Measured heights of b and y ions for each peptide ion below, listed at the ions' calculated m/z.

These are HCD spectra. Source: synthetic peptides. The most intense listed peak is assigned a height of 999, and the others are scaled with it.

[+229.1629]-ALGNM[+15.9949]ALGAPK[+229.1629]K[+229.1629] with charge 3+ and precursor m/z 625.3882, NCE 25
• 415.80[999] y3++
• 830.59[689] y3
• 479.83[380] y5++
• 958.64[350] y5
• 787.48[340] y11++
• 803.43[300] b6
• 730.94[270] y10++
• 451.32[260] y4++
• 1044.57[260] b9
• 301.21[240] b1
• 414.29[240] b2
• 536.37[150] y6++
• 973.53[150] b8
• 376.28[130] y1
• 585.36[130] b4
• 916.51[130] b7
• 571.89[120] y7++
• 749.94[120] b11++
• 645.40[80] y8++
• 732.39[80] b5
• 901.62[60] y4
• 471.31[50] b3
• 702.43[50] y9++
• 1071.73[50] y6

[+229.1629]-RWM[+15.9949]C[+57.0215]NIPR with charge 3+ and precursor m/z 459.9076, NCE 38
• 272.17[999] y2
• 175.12[619] y1
• 499.30[390] y4
• 497.23[300] b5++
• 193.64[260] b1++
• 385.26[260] y3
• 659.33[190] y5
• 386.27[120] b1
• 286.68[50] b2++
• 136.59[40] y2++
• 360.20[40] b3++
• 553.78[40] b6++
• 330.17[30] y5++
• 440.21[30] b4++
• 193.13[20] y3++
• 496.73[20] y7++
• 572.35[10] b2
• 993.46[10] b5

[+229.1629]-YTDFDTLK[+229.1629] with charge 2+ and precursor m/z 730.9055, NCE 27
• 609.31[999] b3
• 590.41[739] y3
• 852.50[729] y5
• 871.40[579] b5
• 376.28[400] y1
• 393.23[320] b1
• 1068.58[210] y7
• 705.43[140] y4
• 494.28[130] b2
• 967.53[120] y6
• 1085.54[110] b7
• 489.36[100] y2
• 756.38[90] b4
• 972.45[70] b6

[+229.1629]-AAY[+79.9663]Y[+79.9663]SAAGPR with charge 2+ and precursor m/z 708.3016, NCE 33
• 329.19[999] y3
• 301.21[779] b1
• 1087.41[559] b7
• 272.17[519] y2
• 400.23[500] y4
• 1115.40[350] y9
• 175.12[320] y1
• 1144.43[310] b8
• 1016.37[290] b6
• 372.24[280] b2
• 471.27[150] y5
• 1044.36[130] y8
• 1241.48[110] b9
• 615.27[100] b3
• 945.34[90] b5
• 558.30[70] y6
• 858.30[70] b4
• 558.20[40] y9++
• 801.33[30] y7

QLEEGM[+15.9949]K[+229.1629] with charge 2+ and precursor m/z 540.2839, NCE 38
• 376.28[999] y1
• 580.33[569] y3
• 709.38[310] y4
• 838.42[280] y5
• 242.15[190] b2
• 523.31[160] y2
• 371.19[140] b3

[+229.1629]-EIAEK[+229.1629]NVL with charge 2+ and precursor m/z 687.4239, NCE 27
• 621.88[999] b7++
• 572.34[260] b6++
• 359.21[250] b1
• 672.38[160] b4
• 472.30[150] b2
• 515.32[150] b5++
• 702.47[150] y4
• 1015.63[120] y7
• 902.55[100] y6
• 543.33[90] b3
• 831.51[80] y5

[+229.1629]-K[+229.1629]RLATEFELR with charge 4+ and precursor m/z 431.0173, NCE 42
• 288.20[999] y2
• 175.12[879] y1
• 417.25[310] y3
• 564.31[310] y4
• 579.37[270] b6++
• 386.59[230] b6+++
• 248.51[140] b2+++
• 294.22[130] b1++
• 693.36[90] y5
• 794.40[70] y6
• 372.27[50] b2++
• 514.85[50] b5++
• 865.44[50] y7
• 343.57[40] b5+++
• 428.81[40] b3++
• 435.61[40] b7+++
• 464.33[40] b4++
• 516.32[40] b9+++
• 978.53[40] y8
• 478.62[30] b8+++
• 652.91[30] b7++
• 309.89[20] b4+++
• 286.21[10] b3+++
• 587.43[10] b1

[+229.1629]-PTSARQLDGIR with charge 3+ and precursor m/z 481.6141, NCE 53
• 175.12[999] y1
• 345.22[989] y3
• 515.30[240] b3
• 428.27[200] b2
• 371.72[140] b5++
• 586.34[100] b4
• 460.25[90] y4
• 549.81[60] b8++
• 573.34[60] y5
• 435.75[50] b6++
• 288.20[40] y2
• 701.39[40] y6
• 327.22[20] b1
• 578.32[20] b9++
• 742.44[20] b5
• 870.50[20] b6

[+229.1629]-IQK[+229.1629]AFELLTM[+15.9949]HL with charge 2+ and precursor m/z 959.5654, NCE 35
• 269.16[999] y2
• 644.91[899] b7++
• 751.97[809] b9++
• 701.45[799] b8++
• 588.36[639] b6++
• 343.25[589] b1
• 1175.72[589] b6
• 1288.80[490] b7
• 1401.89[470] b8
• 788.44[320] y11++
• 1502.93[210] b9
• 416.20[200] y3
• 825.49[190] b10++
• 899.61[160] b4
• 894.02[150] b11++
• 517.24[140] y4
• 471.31[130] b2
• 828.57[130] b3
• 1046.68[130] b5
• 630.33[60] y5

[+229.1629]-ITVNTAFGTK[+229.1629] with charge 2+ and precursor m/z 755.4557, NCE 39
• 343.25[999] b1
• 444.30[829] b2
• 534.34[749] y3
• 681.41[699] y4
• 376.28[519] y1
• 967.54[509] y7
• 543.37[470] b3
• 752.45[470] y5
• 1167.66[460] y9
• 657.41[440] b4
• 829.50[410] b6
• 758.46[380] b5
• 853.50[320] y6
• 1066.61[240] y8
• 976.57[230] b7
• 477.32[220] y2
• 1033.59[110] b8
• 1134.64[80] b9

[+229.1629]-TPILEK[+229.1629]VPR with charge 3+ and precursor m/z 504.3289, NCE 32
• 590.88[999] y8++
• 620.41[589] b7++
• 364.75[440] y4++
• 570.87[400] b6++
• 331.22[330] b1
• 541.35[160] b3
• 175.12[140] y1
• 783.48[130] b5
• 272.17[120] y2
• 668.93[100] b8++
• 654.44[70] b4
• 542.36[60] y7++
• 485.82[50] y6++
• 429.27[30] y5++
• 857.54[30] y5
• 970.62[30] y6
• 1083.71[30] y7
• 371.24[20] y3

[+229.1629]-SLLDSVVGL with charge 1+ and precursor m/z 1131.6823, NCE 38
• 658.40[999] b4
• 745.43[669] b5
• 430.29[440] b2
• 317.20[380] b1
• 543.37[220] b3
• 844.50[220] b6
• 943.57[70] b7
• 1000.59[20] b8

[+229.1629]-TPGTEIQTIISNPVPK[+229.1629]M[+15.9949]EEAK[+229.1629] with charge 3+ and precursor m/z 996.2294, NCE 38
• 331.22[999] b1
• 715.38[804] b5
• 828.47[670] b6
• 653.88[536] y7++
• 1057.57[414] b8
• 956.53[366] b7
• 376.28[268] y1
• 447.31[268] y2
• 1306.74[268] y7
• 1170.66[256] b9
• 1283.74[231] b10
• 751.94[195] y9++
• 576.36[171] y3
• 705.40[171] y4
• 586.34[146] b4
• 852.47[122] y11++
• 1484.82[110] b12
• 485.29[85] b3
• 808.96[61] y10++
• 1370.77[61] b11